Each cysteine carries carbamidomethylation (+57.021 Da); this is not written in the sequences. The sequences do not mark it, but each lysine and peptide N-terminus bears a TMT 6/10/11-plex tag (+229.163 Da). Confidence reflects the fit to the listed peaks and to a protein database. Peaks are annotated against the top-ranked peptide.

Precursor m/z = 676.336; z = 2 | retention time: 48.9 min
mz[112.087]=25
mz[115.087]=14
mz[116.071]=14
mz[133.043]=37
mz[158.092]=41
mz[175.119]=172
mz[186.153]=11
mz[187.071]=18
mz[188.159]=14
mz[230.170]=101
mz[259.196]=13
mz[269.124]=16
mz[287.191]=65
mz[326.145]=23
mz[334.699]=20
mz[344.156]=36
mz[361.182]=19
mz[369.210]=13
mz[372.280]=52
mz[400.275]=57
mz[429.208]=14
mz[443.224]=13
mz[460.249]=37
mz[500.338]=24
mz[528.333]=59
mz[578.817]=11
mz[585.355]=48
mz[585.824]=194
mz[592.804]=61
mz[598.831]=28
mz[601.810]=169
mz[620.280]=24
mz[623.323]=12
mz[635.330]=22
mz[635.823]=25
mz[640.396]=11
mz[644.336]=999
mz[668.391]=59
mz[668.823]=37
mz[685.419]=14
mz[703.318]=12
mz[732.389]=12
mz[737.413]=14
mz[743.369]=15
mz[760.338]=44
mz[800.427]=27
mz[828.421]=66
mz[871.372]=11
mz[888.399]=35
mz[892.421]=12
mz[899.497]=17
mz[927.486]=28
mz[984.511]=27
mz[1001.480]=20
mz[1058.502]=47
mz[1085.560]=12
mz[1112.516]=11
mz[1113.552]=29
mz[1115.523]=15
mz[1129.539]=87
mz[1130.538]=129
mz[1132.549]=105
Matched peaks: immonium R-NH3 = 112.087; immonium C(cam) = 133.043; y1-NH3 = 158.092; y1 = 175.119; cleaved tag = 230.170; a1 = 259.196; b1 = 287.191; y3-NH3 = 344.156; y3 = 361.182; a2 = 372.280; b2 = 400.275; y4-NH3 = 443.224; y4 = 460.249; a3 = 500.338; b3 = 528.333; b4 = 585.355; y5 = 620.280; parent-CH4SO^2 = 644.336; b5-CH4SO = 668.391; y6-CH4SO = 703.318; b5 = 732.389; y7-CH4SO = 760.338; b6-CH4SO = 828.421; y8-CH4SO = 888.399; b6 = 892.421; b7-CH4SO = 927.486; b8-CH4SO = 984.511; y9-CH4SO = 1001.480; b9-CH4SO = 1113.552
Possible peptides:
- GLQGM[Oxidation]CVGER | secure, 99%
Theoretical neutral mass: 1350.6587 Da
Backbone bonds with an ion: 8 of 9
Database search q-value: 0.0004
Protein match: Peptidyl-prolyl cis-trans isomerase FKBP10 (Fkbp10, Q61576)
Location: 441-450
Taxon: Mus musculus
Precursor neutral mass: 1350.657 Da
Residues the ladder does not order: G8-E9

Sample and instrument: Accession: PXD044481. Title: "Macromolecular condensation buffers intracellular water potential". The biological material was derived from Mus musculus. Sample details: material: primary lung fibroblasts; tmt channels: control, hypoosmotic, hyperosmotic, low temperature, high temperature (duplicates) mixed in one run. The protein sample was treated with trypsin for digestion. The spectra come from Q Exactive, and fragmentation was by HCD.